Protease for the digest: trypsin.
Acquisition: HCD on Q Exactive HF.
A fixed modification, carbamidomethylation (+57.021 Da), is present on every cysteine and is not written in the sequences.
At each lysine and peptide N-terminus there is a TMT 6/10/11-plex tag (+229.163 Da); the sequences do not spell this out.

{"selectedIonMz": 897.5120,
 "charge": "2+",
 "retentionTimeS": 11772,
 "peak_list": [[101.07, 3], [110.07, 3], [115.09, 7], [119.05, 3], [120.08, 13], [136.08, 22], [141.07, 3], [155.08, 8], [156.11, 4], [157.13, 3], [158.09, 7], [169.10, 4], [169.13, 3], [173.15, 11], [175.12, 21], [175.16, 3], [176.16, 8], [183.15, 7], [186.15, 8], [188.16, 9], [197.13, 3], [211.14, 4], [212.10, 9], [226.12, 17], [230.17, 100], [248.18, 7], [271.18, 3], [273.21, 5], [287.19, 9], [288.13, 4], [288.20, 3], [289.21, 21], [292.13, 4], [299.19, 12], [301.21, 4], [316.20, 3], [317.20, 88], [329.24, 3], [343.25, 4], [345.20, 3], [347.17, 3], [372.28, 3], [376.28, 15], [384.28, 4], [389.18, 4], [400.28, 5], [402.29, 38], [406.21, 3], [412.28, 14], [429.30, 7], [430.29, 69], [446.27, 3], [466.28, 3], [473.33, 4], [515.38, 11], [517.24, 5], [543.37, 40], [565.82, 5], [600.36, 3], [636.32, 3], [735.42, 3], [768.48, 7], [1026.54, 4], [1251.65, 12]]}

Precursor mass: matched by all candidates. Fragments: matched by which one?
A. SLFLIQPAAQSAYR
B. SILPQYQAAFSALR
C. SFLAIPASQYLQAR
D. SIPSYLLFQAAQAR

Option B: SILPQYQAAFSALR. In terms of matched b and y ions, the counts are 3 for A, 10 for B, 2 for C and 3 for D.

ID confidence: 0.99
Fragment assignments: 175.12 (y1); 288.20 (y2); 446.27 (y4); 735.42 (y7); 1026.54 (y9); 1251.65 (y11); 317.20 (b1); 430.29 (b2); 543.37 (b3); 768.48 (b5); 158.09 (y1-NH3); 271.18 (y2-NH3); 412.28 (b2-H2O); 289.21 (a1); 402.29 (a2); 515.38 (a3); 183.15 (internal-LP-CO); 211.14 (internal-LP); 226.12 (internal-PQ); 292.13 (internal-QY); 389.18 (internal-PQY); 517.24 (internal-PQYQ); 101.07 (immonium Q); 120.08 (immonium F); 136.08 (immonium Y); 230.17 (tag ion)